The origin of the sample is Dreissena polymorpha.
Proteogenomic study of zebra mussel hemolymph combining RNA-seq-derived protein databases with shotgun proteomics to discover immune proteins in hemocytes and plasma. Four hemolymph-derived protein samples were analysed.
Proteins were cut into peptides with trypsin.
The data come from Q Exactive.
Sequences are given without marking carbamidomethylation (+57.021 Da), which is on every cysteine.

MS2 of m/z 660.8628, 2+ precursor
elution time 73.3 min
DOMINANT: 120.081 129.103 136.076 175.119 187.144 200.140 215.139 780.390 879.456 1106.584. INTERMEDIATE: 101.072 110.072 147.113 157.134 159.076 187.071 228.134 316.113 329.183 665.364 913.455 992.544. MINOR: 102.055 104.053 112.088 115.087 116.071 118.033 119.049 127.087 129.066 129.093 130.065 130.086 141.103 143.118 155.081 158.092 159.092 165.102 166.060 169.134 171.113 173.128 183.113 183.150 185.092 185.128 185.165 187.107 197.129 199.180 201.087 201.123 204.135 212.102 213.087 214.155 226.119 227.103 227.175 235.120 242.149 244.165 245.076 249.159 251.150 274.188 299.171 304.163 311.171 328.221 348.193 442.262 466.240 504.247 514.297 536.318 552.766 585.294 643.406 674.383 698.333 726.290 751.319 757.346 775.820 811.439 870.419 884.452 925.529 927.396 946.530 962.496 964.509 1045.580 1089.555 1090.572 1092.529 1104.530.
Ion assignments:
y1 +R	175.119
y4 +TFI	536.318
y5 +E	665.364
y6 +D	780.390
y7 +V	879.456
y8 +I	992.544
y9 +N	1106.584
b2 +TL	215.139
b3 +N	329.183
b4 +I	442.262
y1-17	158.092
y9-17	1089.555
b2-18	197.129
b3-18	311.171
a2	187.144
LN-28 internal	200.140
LN internal	228.134
DE internal	245.076
immonium E	102.055
immonium R-17	112.088
immonium F	120.081
First choice: TLNIVDETFIR
Estimated probability: 99%
Monoisotopic mass: 1319.7085 Da | Error: +1.9 ppm | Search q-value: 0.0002 | Measured neutral mass: 1319.711 Da | Stretches of unproven order: T1-L2, T8-I10